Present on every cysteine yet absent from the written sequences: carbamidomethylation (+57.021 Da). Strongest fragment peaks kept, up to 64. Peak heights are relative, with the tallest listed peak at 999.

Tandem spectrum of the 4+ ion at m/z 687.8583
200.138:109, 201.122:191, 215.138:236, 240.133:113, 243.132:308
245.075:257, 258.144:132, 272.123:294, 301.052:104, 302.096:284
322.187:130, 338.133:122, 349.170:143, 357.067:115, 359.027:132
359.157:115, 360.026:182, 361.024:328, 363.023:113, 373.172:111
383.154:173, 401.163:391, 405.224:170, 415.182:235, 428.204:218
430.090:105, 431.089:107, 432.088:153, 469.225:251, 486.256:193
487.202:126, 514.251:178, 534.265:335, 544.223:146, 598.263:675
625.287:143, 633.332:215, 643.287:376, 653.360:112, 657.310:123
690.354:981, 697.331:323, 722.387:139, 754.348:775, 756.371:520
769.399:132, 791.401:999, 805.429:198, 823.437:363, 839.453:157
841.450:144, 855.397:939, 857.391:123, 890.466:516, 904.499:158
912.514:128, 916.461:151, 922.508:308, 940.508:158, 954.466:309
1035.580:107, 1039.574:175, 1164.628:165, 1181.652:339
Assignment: VGDEIEIVGLRPTQSTVVTGVEM[Oxidation]FR
Assignment confidence: 0.99
Could also be: none found
Modified residues: oxidation on M23
Chemical formula: C119H198N32O40S
Bond coverage: 13 of 24
Stretches of unproven order: V1-D3, V8-R11, P12-V17, F24-R25
Peak identities: 201.122: internal TV | 215.138: internal EI-CO | 240.133: internal VTG-H2O | 243.132: internal EI | 245.075: internal DE | 258.144: internal VTG | 272.123: b3 | 302.096: internal GDE | 322.187: y2 | 349.170: y5^2+ | 373.172: a4 | 383.154: b4-H2O | 401.163: b4 | 405.224: y3-CH4SO | 415.182: internal GDEI | 428.204: y7^2+ | 469.225: y3 | 486.256: a5 | 487.202: internal DEIE | 514.251: b5 | 534.265: y4-CH4SO | 598.263: y4 | 625.287: b6-H2O | 633.332: y5-CH4SO | 643.287: b6 | 690.354: y6-CH4SO | 697.331: y5 | 754.348: y6 | 756.371: b7 | 791.401: y7-CH4SO | 839.453: b16-H2O^2+ | 855.397: y7 | 890.466: y8-CH4SO | 954.466: y8 | 1164.628: b11-NH3 | 1181.652: b11

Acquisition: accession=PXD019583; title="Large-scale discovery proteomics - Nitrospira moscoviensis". In terms of species, the sample is from Nitrospira moscoviensis. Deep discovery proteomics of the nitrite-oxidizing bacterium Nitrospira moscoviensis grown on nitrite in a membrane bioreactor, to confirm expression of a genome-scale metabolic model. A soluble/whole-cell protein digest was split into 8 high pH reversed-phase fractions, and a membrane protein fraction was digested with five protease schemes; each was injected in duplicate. Sample conditions: run type: fraction series; strain: M-1; genome: NZ_CP011801.1; material: cells; medium: NOB mineral salts medium with nitrite; setting: membrane bioreactor, steady state; extract: soluble protein fraction, high pH reversed-phase fractionated; fraction: high pH fraction 6. Cleaved with trypsin. Instrument: Q Exactive.